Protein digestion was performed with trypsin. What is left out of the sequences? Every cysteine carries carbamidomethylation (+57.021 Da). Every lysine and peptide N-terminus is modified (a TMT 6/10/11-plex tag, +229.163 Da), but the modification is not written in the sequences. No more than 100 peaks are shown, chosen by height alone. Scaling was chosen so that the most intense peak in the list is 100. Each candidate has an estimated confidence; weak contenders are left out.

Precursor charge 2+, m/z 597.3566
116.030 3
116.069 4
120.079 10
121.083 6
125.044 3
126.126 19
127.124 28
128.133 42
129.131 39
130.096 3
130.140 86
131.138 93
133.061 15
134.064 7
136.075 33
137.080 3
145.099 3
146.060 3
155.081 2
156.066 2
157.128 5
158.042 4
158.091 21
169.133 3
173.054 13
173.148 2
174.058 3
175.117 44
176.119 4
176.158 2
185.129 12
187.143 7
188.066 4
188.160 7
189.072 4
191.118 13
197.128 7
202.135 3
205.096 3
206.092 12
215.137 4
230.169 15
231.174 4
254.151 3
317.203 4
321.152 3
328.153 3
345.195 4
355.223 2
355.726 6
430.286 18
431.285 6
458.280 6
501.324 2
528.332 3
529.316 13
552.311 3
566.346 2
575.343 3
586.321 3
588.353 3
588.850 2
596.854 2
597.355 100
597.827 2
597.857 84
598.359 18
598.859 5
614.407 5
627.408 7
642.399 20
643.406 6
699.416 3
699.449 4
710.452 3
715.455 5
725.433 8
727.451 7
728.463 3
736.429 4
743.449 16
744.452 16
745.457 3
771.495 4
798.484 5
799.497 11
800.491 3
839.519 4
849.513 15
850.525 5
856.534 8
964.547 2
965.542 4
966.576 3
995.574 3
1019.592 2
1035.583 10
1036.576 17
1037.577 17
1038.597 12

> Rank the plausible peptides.
DLALTIYR
How sure: confident, 99%

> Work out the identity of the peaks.
175.117 y1 | 552.311 y4 | 736.429 y6 | 849.513 y7 | 345.195 b1 | 458.280 b2 | 529.316 b3 | 642.399 b4 | 743.449 b5 | 856.534 b6 | 1019.592 b7 | 158.091 y1-17 | 321.152 y2-17 | 725.433 b5-18 | 317.203 a1 | 430.286 a2 | 501.324 a3 | 614.407 a4 | 715.455 a5 | 588.353 precursor-18^2 | 597.355 precursor^2 | 136.075 immonium Y | 230.169 tag ion | 126.126 tag reporter | 127.124 tag reporter | 128.133 tag reporter | 129.131 tag reporter | 130.140 tag reporter | 131.138 tag reporter | 137.080 immonium Y iso1 | 176.119 y1 iso1 | 231.174 tag ion iso1 | 431.285 a2 iso1 | 588.850 precursor-18^2 iso1 | 597.857 precursor^2 iso1 | 598.359 precursor^2 iso2 | 598.859 precursor^2 iso3 | 643.406 b4 iso1

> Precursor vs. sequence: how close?
A theoretical m/z of 597.3582 puts the error at -2.7 ppm.

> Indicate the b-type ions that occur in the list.
b1, b2, b3, b4, b5, b6 and b7.